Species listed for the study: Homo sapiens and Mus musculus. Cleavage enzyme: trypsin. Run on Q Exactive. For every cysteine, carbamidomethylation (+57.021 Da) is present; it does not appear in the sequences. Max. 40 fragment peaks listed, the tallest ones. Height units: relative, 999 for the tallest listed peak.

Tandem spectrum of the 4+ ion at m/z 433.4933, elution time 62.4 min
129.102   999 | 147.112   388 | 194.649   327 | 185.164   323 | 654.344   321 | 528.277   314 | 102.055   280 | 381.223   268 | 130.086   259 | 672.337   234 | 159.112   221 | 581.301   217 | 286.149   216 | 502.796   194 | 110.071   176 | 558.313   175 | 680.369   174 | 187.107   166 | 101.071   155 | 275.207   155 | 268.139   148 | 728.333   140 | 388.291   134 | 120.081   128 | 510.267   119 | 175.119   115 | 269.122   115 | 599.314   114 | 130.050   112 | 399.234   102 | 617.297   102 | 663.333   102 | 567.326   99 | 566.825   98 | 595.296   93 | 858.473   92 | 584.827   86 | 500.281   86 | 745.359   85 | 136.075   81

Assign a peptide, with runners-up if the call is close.
ERLEAQTRPFDLKK
Conf.: very high, 99%

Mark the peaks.
147.112 y1, 275.207 y2, 388.291 y3, 194.649 y3²⁺, 502.796 y8²⁺, 566.825 y9²⁺, 286.149 b2, 399.234 b3, 528.277 b4, 599.314 b5, 672.337 b11²⁺, 129.102 y1-H2O, 130.086 y1-NH3, 558.313 y9-NH3²⁺, 268.139 b2-H2O, 269.122 b2-NH3, 381.223 b3-H2O, 510.267 b4-H2O, 581.301 b5-H2O, 663.333 b11-H2O²⁺, 102.055 a1, 500.281 a4, 101.071 Imm-Q, 120.081 Imm-F, 567.326 y9²⁺ iso1

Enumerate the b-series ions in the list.
b2, b3, b4, b5 and b11.

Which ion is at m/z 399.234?
m/z 399.234 = b3; the first 3 residues (ERL), charge 1+.